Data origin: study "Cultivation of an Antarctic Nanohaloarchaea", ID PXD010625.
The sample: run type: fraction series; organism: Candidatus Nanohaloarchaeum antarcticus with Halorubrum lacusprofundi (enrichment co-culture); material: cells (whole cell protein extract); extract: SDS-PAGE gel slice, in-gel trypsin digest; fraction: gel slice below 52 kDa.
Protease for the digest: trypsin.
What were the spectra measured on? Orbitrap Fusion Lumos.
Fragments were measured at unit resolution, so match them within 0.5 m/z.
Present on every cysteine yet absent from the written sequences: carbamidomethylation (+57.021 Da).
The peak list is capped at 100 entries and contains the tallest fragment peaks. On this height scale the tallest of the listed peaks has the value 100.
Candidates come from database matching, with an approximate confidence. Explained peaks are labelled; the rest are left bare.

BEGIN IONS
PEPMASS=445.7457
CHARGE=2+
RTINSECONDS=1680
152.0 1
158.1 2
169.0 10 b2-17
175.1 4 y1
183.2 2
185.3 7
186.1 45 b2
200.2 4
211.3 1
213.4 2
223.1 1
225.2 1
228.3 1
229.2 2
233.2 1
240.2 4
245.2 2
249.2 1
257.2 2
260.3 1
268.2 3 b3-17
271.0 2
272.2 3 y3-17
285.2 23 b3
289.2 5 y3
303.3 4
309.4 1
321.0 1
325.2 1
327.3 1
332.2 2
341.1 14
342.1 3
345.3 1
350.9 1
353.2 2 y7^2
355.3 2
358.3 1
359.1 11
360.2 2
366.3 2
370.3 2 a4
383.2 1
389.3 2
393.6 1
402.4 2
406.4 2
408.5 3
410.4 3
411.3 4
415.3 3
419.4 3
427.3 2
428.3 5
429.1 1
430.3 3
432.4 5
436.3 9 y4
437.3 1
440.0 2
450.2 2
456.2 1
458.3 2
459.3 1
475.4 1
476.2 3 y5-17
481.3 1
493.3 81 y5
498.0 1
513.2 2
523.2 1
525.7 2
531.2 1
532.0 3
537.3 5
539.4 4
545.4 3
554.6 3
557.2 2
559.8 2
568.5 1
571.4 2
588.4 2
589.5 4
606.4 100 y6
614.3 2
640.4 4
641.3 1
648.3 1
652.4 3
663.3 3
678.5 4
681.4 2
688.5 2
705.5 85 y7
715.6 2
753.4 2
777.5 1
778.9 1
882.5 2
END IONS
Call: GQVIGFGGR
Match confidence: 99%
PTMs: none; Intensity explained: 65%; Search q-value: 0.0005; Measured neutral mass: 889.477 Da; Residues whose order the peaks leave open: G1-Q2